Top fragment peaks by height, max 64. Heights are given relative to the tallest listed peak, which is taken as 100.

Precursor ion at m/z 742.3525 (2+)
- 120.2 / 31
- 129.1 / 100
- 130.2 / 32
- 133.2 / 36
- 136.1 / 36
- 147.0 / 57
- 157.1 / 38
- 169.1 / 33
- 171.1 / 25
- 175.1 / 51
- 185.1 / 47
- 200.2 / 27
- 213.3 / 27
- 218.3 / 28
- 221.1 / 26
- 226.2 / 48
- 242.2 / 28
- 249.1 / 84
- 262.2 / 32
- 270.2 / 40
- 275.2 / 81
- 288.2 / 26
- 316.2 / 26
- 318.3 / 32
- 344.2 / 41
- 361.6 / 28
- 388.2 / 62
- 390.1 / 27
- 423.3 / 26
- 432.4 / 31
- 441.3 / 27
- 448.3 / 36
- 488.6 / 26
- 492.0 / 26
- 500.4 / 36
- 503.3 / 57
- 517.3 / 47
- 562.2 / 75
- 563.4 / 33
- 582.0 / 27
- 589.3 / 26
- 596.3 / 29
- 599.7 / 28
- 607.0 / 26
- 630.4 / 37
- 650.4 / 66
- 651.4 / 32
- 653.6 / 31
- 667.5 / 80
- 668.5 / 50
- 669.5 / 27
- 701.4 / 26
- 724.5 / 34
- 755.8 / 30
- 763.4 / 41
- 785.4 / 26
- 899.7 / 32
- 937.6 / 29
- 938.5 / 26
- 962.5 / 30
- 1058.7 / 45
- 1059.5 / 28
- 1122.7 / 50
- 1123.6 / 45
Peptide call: M[Oxidation]TIC[Carbamidomethyl]NM[Oxidation]AIEIGAK [very strong, 99%]
Chemical formula: C60H106N16O21S3; Calculated monoisotopic mass: 1482.6881 Da; Precursor error: +1.6 ppm; Backbone bonds with an ion: 10 of 12; Protein match: 3-isopropylmalate dehydratase large subunit (leuC, P56934); Neutral mass: 1482.690 Da
Peak labels:
mz,ion
120.2,a1
129.1,y1-H2O
147.0,y1
200.2,y2-H2O
218.3,y2
221.1,a2
249.1,b2
275.2,y3
316.2,y6++
344.2,b3-H2O
388.2,y4
517.3,y5
630.4,y6
701.4,y7
962.5,y9
1122.7,y10
1123.6,y10 M+1

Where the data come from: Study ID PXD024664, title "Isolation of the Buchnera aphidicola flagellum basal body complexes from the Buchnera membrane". The biological source of the sample is Buchnera aphidicola str. APS (Acyrthosiphon pisum). Conditions of this sample: strain: APS (symbiont of Acyrthosiphon pisum); material: Buchnera cells isolated from pea aphids; host: Acyrthosiphon pisum line LSR1, 4th instar. Digestion of the proteins employed trypsin. The peptides were measured on Orbitrap Fusion. Fragment m/z values are accurate only to about 0.5.